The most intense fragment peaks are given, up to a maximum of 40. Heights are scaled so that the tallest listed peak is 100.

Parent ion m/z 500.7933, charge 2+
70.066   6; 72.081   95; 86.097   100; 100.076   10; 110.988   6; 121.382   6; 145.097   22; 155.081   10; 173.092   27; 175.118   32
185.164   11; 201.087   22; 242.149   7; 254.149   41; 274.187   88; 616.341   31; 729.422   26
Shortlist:
#1 ATVIQVDVR, 99%
PTMs: none | Precursor mass error: +0.8 ppm | Explained intensity: 89% | Stretches of unproven order: A1-T2, Q5-D7
Fragment matches: 86.097 imm(L/I) | 72.081 imm(V) | 274.187 y2+ | 254.149 b3-H2O+ | 175.118 y1+ | 616.341 y5+ | 173.092 b2+ | 729.422 y6+ | 145.097 a2+ | 155.081 b2-H2O+ | 242.149 int(IQ)

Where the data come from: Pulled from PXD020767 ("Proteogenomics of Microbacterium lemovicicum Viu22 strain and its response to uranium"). The sample material stems from Microbacterium sp. LEw-1055. Conditions of this sample: strain: Viu22. Protease for the digest: trypsin. Which instrument? Q Exactive HF.